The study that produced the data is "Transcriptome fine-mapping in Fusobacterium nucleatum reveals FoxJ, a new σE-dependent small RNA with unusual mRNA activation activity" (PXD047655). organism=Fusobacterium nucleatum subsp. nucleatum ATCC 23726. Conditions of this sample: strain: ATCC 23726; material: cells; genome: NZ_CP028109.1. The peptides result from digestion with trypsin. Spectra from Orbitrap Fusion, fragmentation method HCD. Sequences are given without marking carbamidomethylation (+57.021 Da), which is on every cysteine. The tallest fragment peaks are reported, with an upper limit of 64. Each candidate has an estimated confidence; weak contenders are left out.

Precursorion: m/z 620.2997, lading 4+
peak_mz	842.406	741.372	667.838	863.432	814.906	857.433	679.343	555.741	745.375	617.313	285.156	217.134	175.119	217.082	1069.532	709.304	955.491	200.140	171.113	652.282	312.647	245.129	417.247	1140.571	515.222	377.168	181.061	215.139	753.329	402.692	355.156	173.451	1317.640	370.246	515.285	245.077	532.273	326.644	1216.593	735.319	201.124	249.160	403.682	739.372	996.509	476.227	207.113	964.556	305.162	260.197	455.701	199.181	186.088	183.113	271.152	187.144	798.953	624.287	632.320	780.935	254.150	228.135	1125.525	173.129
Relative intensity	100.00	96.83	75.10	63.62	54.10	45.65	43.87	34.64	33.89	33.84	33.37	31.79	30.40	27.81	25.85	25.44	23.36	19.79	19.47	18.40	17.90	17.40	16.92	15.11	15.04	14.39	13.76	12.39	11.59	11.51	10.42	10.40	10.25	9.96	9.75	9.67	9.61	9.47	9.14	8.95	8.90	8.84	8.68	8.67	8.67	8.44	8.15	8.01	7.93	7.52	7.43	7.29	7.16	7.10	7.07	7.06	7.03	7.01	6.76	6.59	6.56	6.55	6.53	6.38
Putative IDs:
#1 DEGGRHTPFFTGYRPQFYFR - high, 99%
Precursor error: +1.3 ppm; Intensity explained: 52%; Cleavages seen: 11 of 19; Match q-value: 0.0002; Protein: Elongation factor Tu (tuf, Q8R603); Protein positions: 315-334; Protein's organism: Fusobacterium nucleatum; Order not shown by the fragments: D1-E2, G3-R5, G12-R14, P15-Q16, F17-F19
What each peak is: 175.119 [y1]; 632.320 [y4]; 857.433 [y6]; 617.313 [y9^2]; 667.838 [y10^2]; 741.372 [y11^2]; 814.906 [y12^2]; 863.432 [y13^2]; 745.375 [y18^3]; 245.077 [b2]; 515.222 [b5]; 652.282 [b6]; 326.644 [b6^2]; 753.329 [b7]; 377.168 [b7^2]; 305.162 [y2-NH3]; 996.509 [y7-NH3]; 1216.593 [y9-NH3]; 1317.640 [y10-NH3]; 735.319 [b7-H2O]; 217.082 [a2]; 624.287 [a6]; 217.134 [int(PF-CO)]; 245.129 [int(PF)]; 271.152 [int(GGR)]
Likely co-fragmented peptide: VANIYFDLER (2+), giving 171.113 [b2]; 285.156 [b3]; 417.247 [y3]; 532.273 [y4]; 679.343 [y5]; 842.406 [y6]; 955.491 [y7]; 1069.532 [y8]; 1140.571 [y9]